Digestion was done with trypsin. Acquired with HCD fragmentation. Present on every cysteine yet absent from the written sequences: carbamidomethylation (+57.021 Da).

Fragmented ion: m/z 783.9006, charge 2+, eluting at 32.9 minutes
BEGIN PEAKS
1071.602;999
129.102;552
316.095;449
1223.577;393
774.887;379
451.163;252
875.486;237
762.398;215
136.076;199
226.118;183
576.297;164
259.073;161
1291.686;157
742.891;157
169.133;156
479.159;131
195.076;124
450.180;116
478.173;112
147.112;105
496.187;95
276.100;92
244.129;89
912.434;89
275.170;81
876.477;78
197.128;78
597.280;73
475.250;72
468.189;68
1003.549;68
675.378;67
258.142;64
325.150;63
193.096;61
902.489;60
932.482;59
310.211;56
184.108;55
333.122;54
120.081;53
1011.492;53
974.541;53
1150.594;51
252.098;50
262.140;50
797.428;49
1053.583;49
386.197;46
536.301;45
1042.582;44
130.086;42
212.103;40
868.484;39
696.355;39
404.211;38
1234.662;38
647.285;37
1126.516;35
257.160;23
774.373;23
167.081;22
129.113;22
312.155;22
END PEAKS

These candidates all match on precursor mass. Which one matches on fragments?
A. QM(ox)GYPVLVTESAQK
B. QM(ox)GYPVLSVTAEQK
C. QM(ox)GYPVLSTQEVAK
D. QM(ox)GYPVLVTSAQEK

B

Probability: 0.90
Peak labels:
147.11  y(1)+
275.17  y(2)+
404.21  y(3)+
475.25  y(4)+
576.30  y(5)+
762.40  y(7)+
875.49  y(8)+
974.54  y(9)+
1071.60  y(10)+
536.30  y(10)++
1234.66  y(11)+
1291.69  y(12)+
276.10  b(2)+
333.12  b(3)+
496.19  b(4)+
129.10  y(1)-H2O+
130.09  y(1)-NH3+
257.16  y(2)-H2O+
258.14  y(2)-NH3+
386.20  y(3)-H2O+
1053.58  y(10)-H2O+
212.10  b(2)-CH4SO+
259.07  b(2)-NH3+
316.10  b(3)-NH3+
478.17  b(4)-H2O+
479.16  b(4)-NH3+
468.19  a(4)+
774.89  prec-H2O++
169.13  int(PV-CO)
197.13  int(PV)
310.21  int(PVL)
136.08  imm Y